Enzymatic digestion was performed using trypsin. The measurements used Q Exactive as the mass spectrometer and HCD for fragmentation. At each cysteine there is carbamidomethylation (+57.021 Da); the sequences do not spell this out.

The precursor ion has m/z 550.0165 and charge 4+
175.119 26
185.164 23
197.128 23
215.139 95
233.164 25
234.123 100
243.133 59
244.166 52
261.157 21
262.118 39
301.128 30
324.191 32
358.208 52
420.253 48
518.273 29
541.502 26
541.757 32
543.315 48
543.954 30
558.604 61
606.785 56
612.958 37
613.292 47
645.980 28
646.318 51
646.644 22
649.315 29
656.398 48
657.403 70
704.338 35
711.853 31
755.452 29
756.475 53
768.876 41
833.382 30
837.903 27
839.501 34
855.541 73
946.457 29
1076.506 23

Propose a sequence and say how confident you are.
  NFVYHNPLHELEGEHFSK (confidence 99%)

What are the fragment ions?
  234.123 a2
  262.118 b2
  518.273 y4
  558.604 y14 3+
  606.785 y10 2+
  612.958 y15 3+
  613.292 y15 3+ 13C
  645.980 y16 3+
  646.318 y16 3+ 13C
  704.338 y6
  711.853 y12 2+
  768.876 y13 2+
  833.382 y7
  946.457 y8

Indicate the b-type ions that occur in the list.
b2.

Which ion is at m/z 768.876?
At m/z 768.876 the ion is y13 2+, which denotes the last 13 residues (NPLHELEGEHFSK), charge 2+.

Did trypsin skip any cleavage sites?
No missed sites.